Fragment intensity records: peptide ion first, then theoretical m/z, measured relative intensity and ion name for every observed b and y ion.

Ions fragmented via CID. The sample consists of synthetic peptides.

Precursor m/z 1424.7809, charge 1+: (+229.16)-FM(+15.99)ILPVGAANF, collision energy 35
* 524.2740 -> 120 [b2]
* 637.3581 -> 280 [b3]
* 675.3461 -> 250 [y7]
* 750.4421 -> 999 [b4]
* 788.4301 -> 90 [y8]
* 847.4949 -> 50 [b5]
* 901.5142 -> 10 [y9]
* 946.5634 -> 450 [b6]
* 1003.5848 -> 130 [b7]
* 1048.5496 -> 20 [y10]
* 1074.6219 -> 330 [b8]
* 1145.6591 -> 310 [b9]
* 1259.7019 -> 400 [b10]

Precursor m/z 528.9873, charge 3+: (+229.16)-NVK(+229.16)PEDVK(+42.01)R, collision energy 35
* 175.1190 -> 50 [y1]
* 344.2131 -> 50 [b1]
* 345.2245 -> 20 [y2]
* 393.2112 -> 40 [y6^2]
* 400.7733 -> 220 [b3^2]
* 443.2816 -> 50 [b2]
* 444.2929 -> 330 [y3]
* 449.2997 -> 20 [b4^2]
* 513.8210 -> 90 [b5^2]
* 559.3198 -> 60 [y4]
* 571.8402 -> 999 [y7^2]
* 621.3744 -> 210 [y8^2]
* 688.3624 -> 20 [y5]
* 705.9215 -> 210 [b8^2]
* 785.4152 -> 130 [y6]
* 800.5394 -> 10 [b3]

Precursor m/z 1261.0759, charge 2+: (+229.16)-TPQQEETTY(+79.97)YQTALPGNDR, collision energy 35
* 404.1888 -> 10 [y3]
* 461.2103 -> 20 [y4]
* 556.3292 -> 80 [b3]
* 558.2631 -> 999 [y5]
* 671.3471 -> 310 [y6]
* 684.3878 -> 70 [b4]
* 742.3842 -> 190 [y7]
* 813.4304 -> 140 [b5]
* 843.4319 -> 210 [y8]
* 854.8643 -> 10 [y14^2]
* 942.4730 -> 200 [b6]
* 971.4905 -> 130 [y9]
* 983.4149 -> 20 [y16^2]
* 1043.5206 -> 90 [b7]
* 1047.4442 -> 20 [y17^2]
* 1095.9706 -> 90 [y18^2]
* 1134.5538 -> 170 [y10]
* 1144.5684 -> 90 [b8]
* 1377.5835 -> 120 [y11]
* 1387.5980 -> 70 [b9]
* 1478.6311 -> 80 [y12]
* 1550.6614 -> 100 [b10]
* 1579.6788 -> 180 [y13]
* 1678.7200 -> 120 [b11]
* 1708.7214 -> 40 [y14]
* 1779.7676 -> 40 [b12]
* 1837.7640 -> 20 [y15]
* 1850.8047 -> 150 [b13]
* 1963.8888 -> 639 [b14]
* 1965.8226 -> 50 [y16]

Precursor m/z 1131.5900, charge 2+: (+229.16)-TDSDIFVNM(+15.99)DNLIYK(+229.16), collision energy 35
* 376.2757 -> 166 [y1]
* 446.2448 -> 333 [b2]
* 539.3391 -> 500 [y2]
* 648.3038 -> 999 [b4]
* 652.4232 -> 250 [y3]
* 761.3879 -> 416 [b5]
* 765.5072 -> 83 [y4]
* 879.5501 -> 916 [y5]
* 908.4563 -> 500 [b6]
* 994.5771 -> 166 [y6]
* 1007.5247 -> 583 [b7]
* 1255.6554 -> 250 [y8]
* 1354.7238 -> 166 [y9]
* 1383.6300 -> 333 [b10]
* 1501.7922 -> 166 [y10]
* 1614.8763 -> 166 [y11]
* 1723.8411 -> 166 [b13]
* 1816.9353 -> 83 [y13]

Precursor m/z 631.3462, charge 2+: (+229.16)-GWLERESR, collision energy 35
* 262.1510 -> 699 [y2]
* 287.1917 -> 60 [b1]
* 391.1936 -> 200 [y3]
* 436.2530 -> 100 [b5^2]
* 473.2710 -> 120 [b2]
* 488.2540 -> 50 [y7^2]
* 500.7743 -> 80 [b6^2]
* 544.2903 -> 270 [b7^2]
* 547.2947 -> 360 [y4]
* 586.3550 -> 200 [b3]
* 676.3373 -> 30 [y5]
* 715.3976 -> 689 [b4]
* 789.4213 -> 70 [y6]
* 871.4988 -> 140 [b5]
* 975.5007 -> 40 [y7]
* 1000.5413 -> 999 [b6]
* 1087.5734 -> 200 [b7]

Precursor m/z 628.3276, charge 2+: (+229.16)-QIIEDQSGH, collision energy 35
* 213.0982 -> 50 [y2]
* 300.1302 -> 40 [y3]
* 358.2288 -> 50 [b1]
* 393.1748 -> 30 [y7^2]
* 428.1888 -> 60 [y4]
* 449.7169 -> 20 [y8^2]
* 471.3128 -> 110 [b2]
* 543.2158 -> 130 [y5]
* 584.3969 -> 999 [b3]
* 672.2584 -> 40 [y6]
* 713.4395 -> 170 [b4]
* 785.3424 -> 60 [y7]
* 828.4664 -> 370 [b5]
* 898.4265 -> 50 [y8]
* 956.5250 -> 160 [b6]
* 1043.5570 -> 130 [b7]
* 1100.5785 -> 350 [b8]

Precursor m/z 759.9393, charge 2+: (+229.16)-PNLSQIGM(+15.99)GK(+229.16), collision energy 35
* 375.7227 -> 20 [y5^2]
* 376.2757 -> 400 [y1]
* 433.2972 -> 360 [y2]
* 439.7520 -> 40 [y6^2]
* 441.2659 -> 240 [b2]
* 554.3500 -> 559 [b3]
* 580.3326 -> 100 [y3]
* 637.3541 -> 519 [y4]
* 641.3820 -> 420 [b4]
* 750.4381 -> 539 [y5]
* 769.4406 -> 519 [b5]
* 878.4967 -> 160 [y6]
* 882.5247 -> 999 [b6]
* 939.5461 -> 160 [b7]
* 965.5287 -> 420 [y7]
* 1078.6128 -> 100 [y8]
* 1086.5815 -> 100 [b8]
* 1143.6029 -> 180 [b9]
* 1192.6558 -> 60 [y9]

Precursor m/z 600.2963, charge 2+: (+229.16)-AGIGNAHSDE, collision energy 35
* 301.2073 -> 20 [b1]
* 350.1194 -> 30 [y3]
* 358.2288 -> 20 [b2]
* 425.7403 -> 509 [b7^2]
* 469.2563 -> 519 [b8^2]
* 471.3128 -> 80 [b3]
* 487.1783 -> 210 [y4]
* 526.7698 -> 999 [b9^2]
* 528.3343 -> 40 [b4]
* 558.2155 -> 60 [y5]
* 642.3773 -> 190 [b5]
* 672.2584 -> 10 [y6]
* 713.4144 -> 739 [b6]
* 729.2798 -> 50 [y7]
* 842.3639 -> 10 [y8]
* 850.4733 -> 140 [b7]
* 899.3854 -> 20 [y9]

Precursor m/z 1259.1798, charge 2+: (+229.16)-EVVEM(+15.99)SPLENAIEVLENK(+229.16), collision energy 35
* 458.2812 -> 333 [b2]
* 490.3187 -> 333 [y2]
* 557.3496 -> 444 [b3]
* 619.3613 -> 222 [y3]
* 686.3922 -> 555 [b4]
* 732.4453 -> 444 [y4]
* 831.5137 -> 333 [y5]
* 833.4276 -> 333 [b5]
* 920.4597 -> 444 [b6]
* 960.5563 -> 555 [y6]
* 1073.6404 -> 222 [y7]
* 1130.5964 -> 111 [b8]
* 1144.6775 -> 222 [y8]
* 1373.6820 -> 111 [b10]
* 1387.7631 -> 222 [y10]
* 1444.7191 -> 111 [b11]
* 1557.8032 -> 222 [b12]
* 1597.8999 -> 999 [y12]
* 1684.9319 -> 555 [y13]
* 1686.8458 -> 333 [b13]
* 1785.9142 -> 222 [b14]
* 1831.9673 -> 222 [y14]
* 1898.9983 -> 111 [b15]
* 1961.0099 -> 111 [y15]

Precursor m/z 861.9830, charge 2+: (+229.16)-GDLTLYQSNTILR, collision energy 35
* 288.2030 -> 40 [y2]
* 401.2871 -> 80 [y3]
* 402.2186 -> 390 [b2]
* 416.2378 -> 30 [y7^2]
* 502.3347 -> 90 [y4]
* 515.3027 -> 559 [b3]
* 554.3115 -> 60 [y9^2]
* 604.8353 -> 10 [y10^2]
* 616.3503 -> 739 [b4]
* 703.4097 -> 370 [y6]
* 718.8908 -> 20 [y12^2]
* 729.4344 -> 829 [b5]
* 831.4683 -> 609 [y7]
* 892.4977 -> 559 [b6]
* 994.5316 -> 999 [y8]
* 1020.5563 -> 529 [b7]
* 1107.6157 -> 809 [y9]
* 1208.6633 -> 889 [y10]
* 1221.6312 -> 140 [b9]
* 1321.7474 -> 150 [y11]
* 1322.6790 -> 230 [b10]
* 1435.7631 -> 140 [b11]
* 1436.7744 -> 60 [y12]
* 1548.8470 -> 300 [b12]

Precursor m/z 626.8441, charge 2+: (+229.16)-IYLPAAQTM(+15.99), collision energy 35
* 267.1009 -> 480 [y2]
* 343.2543 -> 40 [b1]
* 395.1595 -> 200 [y3]
* 466.1966 -> 290 [y4]
* 506.3176 -> 100 [b2]
* 619.4017 -> 679 [b3]
* 634.2865 -> 440 [y6]
* 747.3705 -> 80 [y7]
* 787.4915 -> 539 [b5]
* 858.5287 -> 490 [b6]
* 910.4339 -> 50 [y8]
* 986.5872 -> 999 [b7]
* 1087.6349 -> 340 [b8]

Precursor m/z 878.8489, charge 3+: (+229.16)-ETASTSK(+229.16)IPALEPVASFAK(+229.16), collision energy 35
* 359.2128 -> 38 [b1]
* 376.2757 -> 192 [y1]
* 376.7289 -> 77 [y5^2]
* 447.3128 -> 77 [y2]
* 460.2605 -> 38 [b2]
* 474.7894 -> 192 [y7^2]
* 531.2976 -> 38 [b3]
* 582.3373 -> 577 [b7^2]
* 594.3813 -> 154 [y3]
* 618.3297 -> 38 [b4]
* 638.8793 -> 999 [b8^2]
* 679.8977 -> 77 [y11^2]
* 681.4133 -> 154 [y4]
* 687.4056 -> 77 [b9^2]
* 719.3773 -> 38 [b5]
* 722.9242 -> 461 [b10^2]
* 736.4398 -> 38 [y12^2]
* 752.4504 -> 192 [y5]
* 779.4662 -> 461 [b11^2]
* 806.4093 -> 77 [b6]
* 843.9875 -> 922 [b12^2]
* 851.5188 -> 346 [y6]
* 892.5139 -> 115 [b13^2]
* 915.0687 -> 77 [y13^2]
* 942.0482 -> 115 [b14^2]
* 948.5716 -> 730 [y7]
* 958.5847 -> 38 [y14^2]
* 977.5667 -> 154 [b15^2]
* 1021.0827 -> 77 [b16^2]
* 1052.6245 -> 115 [y16^2]
* 1077.6141 -> 154 [y8]
* 1088.1431 -> 77 [y17^2]
* 1094.6169 -> 38 [b17^2]
* 1130.1355 -> 115 [b18^2]
* 1138.6670 -> 154 [y18^2]
* 1163.6672 -> 77 [b7]
* 1190.6982 -> 115 [y9]
* 1261.7354 -> 38 [y10]
* 1276.7513 -> 154 [b8]
* 1358.7881 -> 423 [y11]
* 1686.9678 -> 38 [b12]